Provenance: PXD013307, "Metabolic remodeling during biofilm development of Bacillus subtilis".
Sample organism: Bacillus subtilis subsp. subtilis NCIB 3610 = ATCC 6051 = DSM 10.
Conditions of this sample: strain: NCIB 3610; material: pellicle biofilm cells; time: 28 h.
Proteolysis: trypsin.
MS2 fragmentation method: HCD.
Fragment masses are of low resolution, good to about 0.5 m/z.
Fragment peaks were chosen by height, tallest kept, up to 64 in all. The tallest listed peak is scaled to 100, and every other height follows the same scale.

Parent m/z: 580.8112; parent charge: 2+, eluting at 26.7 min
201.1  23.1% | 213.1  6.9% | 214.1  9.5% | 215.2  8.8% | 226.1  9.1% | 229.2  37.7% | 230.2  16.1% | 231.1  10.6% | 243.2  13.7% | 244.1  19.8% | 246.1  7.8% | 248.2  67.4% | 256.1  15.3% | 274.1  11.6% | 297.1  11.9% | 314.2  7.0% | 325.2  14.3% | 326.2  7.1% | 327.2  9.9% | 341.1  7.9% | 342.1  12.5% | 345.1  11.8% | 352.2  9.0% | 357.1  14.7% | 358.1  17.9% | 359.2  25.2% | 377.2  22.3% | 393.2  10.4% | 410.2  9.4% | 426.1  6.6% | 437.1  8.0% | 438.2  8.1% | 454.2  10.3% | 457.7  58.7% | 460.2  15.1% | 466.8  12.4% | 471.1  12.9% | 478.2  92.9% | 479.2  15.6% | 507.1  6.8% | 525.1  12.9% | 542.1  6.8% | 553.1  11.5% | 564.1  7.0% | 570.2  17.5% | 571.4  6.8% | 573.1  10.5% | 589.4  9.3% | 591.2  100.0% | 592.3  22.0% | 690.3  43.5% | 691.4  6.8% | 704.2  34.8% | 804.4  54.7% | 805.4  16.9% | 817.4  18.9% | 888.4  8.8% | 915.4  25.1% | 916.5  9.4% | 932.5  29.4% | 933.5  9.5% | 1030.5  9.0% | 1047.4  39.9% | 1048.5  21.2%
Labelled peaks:
248.2  y2 +TK
377.2  y3 +E
478.2  y4 +T
591.2  y5 +I
690.3  y6 +V
804.4  y7 +N
932.5  y8 +Q
466.8  y8²⁺
1047.4  y9 +D
229.2  b2 +LD
357.1  b3 +Q
471.1  b4 +N
570.2  b5 +V
359.2  y3-H2O
460.2  y4-H2O
915.4  y8-NH3
1030.5  y9-NH3
454.2  b4-NH3
553.1  b5-NH3
201.1  a2
542.1  a5
479.2  y4+i
571.4  b5+i
592.3  y5+i
691.4  y6+i
805.4  y7+i
916.5  y8-NH3+i
933.5  y8+i
1048.5  y9+i
Candidate peptides:
1. LDQNVITETK, near certain
PTMs: none
Calculated mass: 1159.6085 Da
Precursor error: -0.5 ppm
Matched intensity: 63%
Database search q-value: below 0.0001
Source protein: Isochorismate synthase DhbC (dhbC, P45744)
Protein positions: 2-11
Species: Bacillus subtilis
Measured neutral mass: 1159.608 Da